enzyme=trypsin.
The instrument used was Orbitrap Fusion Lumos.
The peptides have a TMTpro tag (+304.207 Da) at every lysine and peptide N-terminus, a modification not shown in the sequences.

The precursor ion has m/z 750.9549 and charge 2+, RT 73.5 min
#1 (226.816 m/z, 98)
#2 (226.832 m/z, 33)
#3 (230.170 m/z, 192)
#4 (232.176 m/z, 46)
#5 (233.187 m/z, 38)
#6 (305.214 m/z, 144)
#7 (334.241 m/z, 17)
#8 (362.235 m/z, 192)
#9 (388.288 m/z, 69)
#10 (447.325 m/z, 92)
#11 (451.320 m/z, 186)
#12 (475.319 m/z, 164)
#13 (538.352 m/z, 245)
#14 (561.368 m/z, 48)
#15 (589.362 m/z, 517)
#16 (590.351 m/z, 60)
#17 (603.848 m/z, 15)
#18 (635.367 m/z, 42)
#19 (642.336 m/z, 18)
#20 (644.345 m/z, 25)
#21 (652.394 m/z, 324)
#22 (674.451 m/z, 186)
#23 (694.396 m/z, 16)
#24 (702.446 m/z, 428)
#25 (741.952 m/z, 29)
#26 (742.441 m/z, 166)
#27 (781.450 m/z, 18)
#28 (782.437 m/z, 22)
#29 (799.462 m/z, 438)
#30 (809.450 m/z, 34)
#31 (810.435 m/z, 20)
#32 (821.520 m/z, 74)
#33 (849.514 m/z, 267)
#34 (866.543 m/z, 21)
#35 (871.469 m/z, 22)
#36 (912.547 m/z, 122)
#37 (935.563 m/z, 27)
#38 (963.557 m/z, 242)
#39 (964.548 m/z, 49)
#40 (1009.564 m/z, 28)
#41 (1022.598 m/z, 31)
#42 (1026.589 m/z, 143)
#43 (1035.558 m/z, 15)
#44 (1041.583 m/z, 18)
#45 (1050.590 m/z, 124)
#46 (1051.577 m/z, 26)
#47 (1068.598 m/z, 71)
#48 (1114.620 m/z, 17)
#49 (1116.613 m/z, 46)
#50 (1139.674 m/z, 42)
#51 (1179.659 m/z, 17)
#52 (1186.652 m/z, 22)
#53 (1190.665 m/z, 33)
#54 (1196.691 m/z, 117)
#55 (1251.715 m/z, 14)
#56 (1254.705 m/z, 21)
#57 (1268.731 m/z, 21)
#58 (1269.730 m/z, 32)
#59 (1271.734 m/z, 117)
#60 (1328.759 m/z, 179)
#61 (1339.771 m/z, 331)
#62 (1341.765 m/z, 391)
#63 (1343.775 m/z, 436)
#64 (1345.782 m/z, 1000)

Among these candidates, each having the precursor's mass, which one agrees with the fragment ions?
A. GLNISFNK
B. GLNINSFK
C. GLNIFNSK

Best fit: C
The counts of b and y ions that match are 10 for A, 10 for B and 14 for C.

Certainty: 0.99
Identified fragments:
tag ion: 305.214
a1: 334.241
b1: 362.235
a2: 447.325
y1: 451.320
b2: 475.319
y2: 538.352
a3: 561.368
b3: 589.362
y3-NH3: 635.367
y3: 652.394
a4: 674.451
b4: 702.446
parent-H2O++: 741.952
parent-NH3++: 742.441
y4-H2O: 781.450
y4-NH3: 782.437
y4: 799.462
a5: 821.520
b5: 849.514
y5: 912.547
a6: 935.563
b6: 963.557
y6-NH3: 1009.564
a7: 1022.598
y6: 1026.589
b7: 1050.590
y7: 1139.674